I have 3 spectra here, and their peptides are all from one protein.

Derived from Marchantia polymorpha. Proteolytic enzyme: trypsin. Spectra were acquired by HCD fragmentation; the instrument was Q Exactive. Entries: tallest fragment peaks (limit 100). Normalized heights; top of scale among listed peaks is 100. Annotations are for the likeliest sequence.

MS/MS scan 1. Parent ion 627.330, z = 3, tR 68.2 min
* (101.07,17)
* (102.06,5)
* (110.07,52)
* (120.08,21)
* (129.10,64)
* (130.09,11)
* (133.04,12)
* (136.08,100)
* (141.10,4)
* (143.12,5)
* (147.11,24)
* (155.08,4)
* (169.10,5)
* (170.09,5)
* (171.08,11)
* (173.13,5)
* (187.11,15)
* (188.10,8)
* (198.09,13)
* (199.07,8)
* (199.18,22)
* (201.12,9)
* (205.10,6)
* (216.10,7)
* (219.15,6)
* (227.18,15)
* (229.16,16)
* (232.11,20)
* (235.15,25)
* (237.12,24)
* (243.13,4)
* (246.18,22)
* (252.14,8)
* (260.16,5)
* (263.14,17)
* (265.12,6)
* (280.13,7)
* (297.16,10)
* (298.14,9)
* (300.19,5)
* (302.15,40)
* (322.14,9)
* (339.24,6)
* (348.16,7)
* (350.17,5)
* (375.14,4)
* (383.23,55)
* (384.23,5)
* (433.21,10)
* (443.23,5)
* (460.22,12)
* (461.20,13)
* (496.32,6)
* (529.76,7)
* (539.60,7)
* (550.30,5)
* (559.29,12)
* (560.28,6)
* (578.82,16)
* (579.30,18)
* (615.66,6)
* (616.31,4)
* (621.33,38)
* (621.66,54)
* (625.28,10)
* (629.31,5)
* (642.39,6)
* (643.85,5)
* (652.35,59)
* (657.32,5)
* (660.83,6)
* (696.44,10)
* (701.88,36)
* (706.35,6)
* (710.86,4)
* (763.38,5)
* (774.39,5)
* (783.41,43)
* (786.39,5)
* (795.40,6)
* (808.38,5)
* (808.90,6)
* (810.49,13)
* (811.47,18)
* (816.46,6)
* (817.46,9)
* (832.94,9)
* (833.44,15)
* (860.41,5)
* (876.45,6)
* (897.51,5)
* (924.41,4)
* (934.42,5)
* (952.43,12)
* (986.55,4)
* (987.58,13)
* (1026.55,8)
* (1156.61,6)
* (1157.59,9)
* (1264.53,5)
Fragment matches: y_1+ +K = 147.11; y_2+ +V = 246.18; y_3+ +H = 383.23; y_4+ +I = 496.32; y_6+ +SI = 696.44; y_7+ +D = 811.47; y_9++ +C(cam)K = 550.30; y_10+ +G = 1156.61; y_10++ = 578.82; y_11++ +F = 652.35; y_12++ +V = 701.88; y_13++ +Y = 783.41; y_14++ +V = 832.94; y_15++ +S = 876.45; b_2+ +QS = 216.10; y_1-H2O+ = 129.10; y_1-NH3+ = 130.09; y_2-NH3+ = 229.16; b_2-H2O+ = 198.09; b_2-NH3+ = 199.07; b_3-H2O+ = 297.16; b_3-NH3+ = 298.14; b_4-H2O+ = 460.22; b_4-NH3+ = 461.20; b_5-H2O+ = 559.29; b_6-H2O+ = 706.35; b_7-H2O+ = 763.38; b_8-NH3+ = 924.41; b_14-H2O++ = 808.90; a_1+ = 101.07; a_2+ = 188.10; prec-H2O+++ = 621.33; prec-NH3+++ = 621.66; internal SV-H2O = 169.10; internal SI-CO = 173.13; internal SV = 187.11; internal II-CO = 199.18; internal SI = 201.12; internal FG = 205.10; internal II = 227.18; internal VY-CO = 235.15; internal VY = 263.14; internal SVY = 350.17; H immonium = 110.07; F immonium = 120.08; C(cam) immonium = 133.04; Y immonium = 136.08; y_14++ 13C = 833.44
ID: QSVYVFGC(cam)KDSIIHVK
Certainty: 99%
Other possibilities: none

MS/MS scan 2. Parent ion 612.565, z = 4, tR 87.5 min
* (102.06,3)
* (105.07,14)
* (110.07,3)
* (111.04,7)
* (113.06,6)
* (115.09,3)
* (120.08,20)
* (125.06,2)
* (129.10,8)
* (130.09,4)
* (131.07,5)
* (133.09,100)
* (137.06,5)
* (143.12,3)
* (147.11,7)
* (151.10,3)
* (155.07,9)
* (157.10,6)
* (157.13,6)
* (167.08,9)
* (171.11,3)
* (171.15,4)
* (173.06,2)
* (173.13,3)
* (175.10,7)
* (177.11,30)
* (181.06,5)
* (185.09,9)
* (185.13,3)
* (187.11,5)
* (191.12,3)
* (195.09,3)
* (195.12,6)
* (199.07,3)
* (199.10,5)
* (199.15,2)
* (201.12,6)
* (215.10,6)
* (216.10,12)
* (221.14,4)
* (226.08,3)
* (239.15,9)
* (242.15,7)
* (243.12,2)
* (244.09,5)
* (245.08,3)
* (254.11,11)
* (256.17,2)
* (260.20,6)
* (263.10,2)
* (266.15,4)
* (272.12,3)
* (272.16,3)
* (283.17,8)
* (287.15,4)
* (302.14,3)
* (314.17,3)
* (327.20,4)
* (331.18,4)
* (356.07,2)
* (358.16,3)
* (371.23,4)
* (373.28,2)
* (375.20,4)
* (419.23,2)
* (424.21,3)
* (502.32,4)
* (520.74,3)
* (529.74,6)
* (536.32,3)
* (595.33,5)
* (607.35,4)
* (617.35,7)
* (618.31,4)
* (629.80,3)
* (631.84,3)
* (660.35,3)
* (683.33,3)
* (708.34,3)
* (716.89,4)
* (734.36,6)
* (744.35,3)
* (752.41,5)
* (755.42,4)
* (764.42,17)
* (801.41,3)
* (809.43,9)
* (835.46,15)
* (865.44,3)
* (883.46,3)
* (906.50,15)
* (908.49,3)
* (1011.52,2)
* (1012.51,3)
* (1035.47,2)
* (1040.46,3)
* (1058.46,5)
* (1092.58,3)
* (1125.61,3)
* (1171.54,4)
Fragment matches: y_1+ +K = 147.11; y_2+ +L = 260.20; y_3+ +L = 373.28; y_4+ +E = 502.32; y_5+ +D = 617.35; y_6+ +F = 764.42; y_7+ +A = 835.46; y_8+ +A = 906.50; y_10+ +SV = 1092.58; y_11++ +P = 595.33; b_2+ +EN = 244.09; b_7+ = 744.35; b_11+ = 1058.46; b_11++ = 529.74; b_12+ +I = 1171.54; b_13++ +S = 629.80; y_1-H2O+ = 129.10; y_1-NH3+ = 130.09; b_2-H2O+ = 226.08; b_11-H2O+ = 1040.46; b_11-H2O++ = 520.74; a_1+ = 102.06; a_2+ = 216.10; internal GAI = 242.15; internal SPS-H2O = 254.11; internal SPS = 272.12; internal AIS = 272.16; internal VDS = 302.14; internal DEL = 358.16; F immonium = 120.08
ID: ENAKVDSADGAISPSVAAFDELLK
Certainty: 99%
Other possibilities: none

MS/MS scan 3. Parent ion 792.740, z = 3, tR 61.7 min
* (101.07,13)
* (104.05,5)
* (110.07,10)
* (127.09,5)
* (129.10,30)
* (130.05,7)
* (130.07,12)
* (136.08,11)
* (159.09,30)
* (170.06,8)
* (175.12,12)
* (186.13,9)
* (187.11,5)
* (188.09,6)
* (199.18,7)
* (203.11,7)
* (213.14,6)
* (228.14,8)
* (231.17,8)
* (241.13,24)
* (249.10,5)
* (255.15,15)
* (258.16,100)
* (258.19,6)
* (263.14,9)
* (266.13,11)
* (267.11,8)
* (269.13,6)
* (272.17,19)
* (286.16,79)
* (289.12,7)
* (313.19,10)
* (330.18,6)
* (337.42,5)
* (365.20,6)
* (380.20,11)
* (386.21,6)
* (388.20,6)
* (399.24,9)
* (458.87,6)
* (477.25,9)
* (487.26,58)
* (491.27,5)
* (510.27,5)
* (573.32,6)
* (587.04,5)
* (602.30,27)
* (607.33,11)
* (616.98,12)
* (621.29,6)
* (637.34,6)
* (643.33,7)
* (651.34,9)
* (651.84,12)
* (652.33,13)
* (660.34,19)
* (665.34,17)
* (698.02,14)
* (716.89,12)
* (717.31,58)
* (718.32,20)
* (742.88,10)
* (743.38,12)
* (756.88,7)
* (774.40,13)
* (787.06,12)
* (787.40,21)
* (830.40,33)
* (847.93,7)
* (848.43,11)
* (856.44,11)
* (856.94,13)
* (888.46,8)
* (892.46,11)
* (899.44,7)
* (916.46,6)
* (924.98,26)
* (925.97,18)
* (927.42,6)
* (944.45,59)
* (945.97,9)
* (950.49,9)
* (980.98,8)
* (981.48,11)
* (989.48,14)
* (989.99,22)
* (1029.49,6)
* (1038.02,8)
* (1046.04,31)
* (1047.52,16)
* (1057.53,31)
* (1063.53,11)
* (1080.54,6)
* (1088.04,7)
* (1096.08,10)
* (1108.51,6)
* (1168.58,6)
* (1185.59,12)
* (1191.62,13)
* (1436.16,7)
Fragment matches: y_1+ +R = 175.12; y_2+ +P = 272.17; y_3+ +N = 386.21; y_4+ +T = 487.26; y_5+ +D = 602.30; y_6+ +D = 717.31; y_7+ +I = 830.40; y_8+ +N = 944.45; y_9+ +L = 1057.53; y_10+ +Q = 1185.59; y_13++ +GNK = 742.88; y_15++ +QV = 856.44; y_16++ +H = 924.98; y_17++ +E = 989.48; y_18++ +I = 1046.04; b_2+ +WV = 286.16; b_3+ +I = 399.24; b_5+ +EH = 665.34; b_7+ +QV = 892.46; b_9+ +GN = 1063.53; b_10+ +K = 1191.62; b_11++ +Q = 660.34; b_12++ +L = 716.89; y_2-NH3+ = 255.15; y_8-NH3+ = 927.42; y_15-NH3++ = 847.93; y_16-NH3++ = 916.46; y_17-NH3++ = 980.98; b_4-H2O+ = 510.27; b_6-H2O++ = 388.20; b_11-H2O++ = 651.34; b_11-NH3++ = 651.84; a_2+ = 258.16; a_5+ = 637.34; prec-NH3+++ = 787.06; internal QV = 228.14; internal EH-H2O = 249.10; internal HQ = 266.13; internal EH = 267.11; Q immonium = 101.07; H immonium = 110.07; W immonium = 159.09; prec-NH3+++ 13C = 787.40; y_15-NH3++ 13C = 848.43; y_15++ 13C = 856.94; y_17-NH3++ 13C = 981.48; y_17++ 13C = 989.99
ID: WVIEHQVGNKQLNIDDTNPR
Certainty: 99%
Other possibilities: none

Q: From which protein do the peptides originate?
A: C-CAP/cofactor C-like domain-containing protein (AXG93_613s1030, A0A176VNS2).

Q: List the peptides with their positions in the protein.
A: ENAKVDSADGAISPSVAAFDELLK (50-73), WVIEHQVGNKQLNIDDTNPR (371-390), QSVYVFGCKDSIIHVK (391-406).

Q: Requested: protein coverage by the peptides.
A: 12% of the protein: 60 of 520 residues.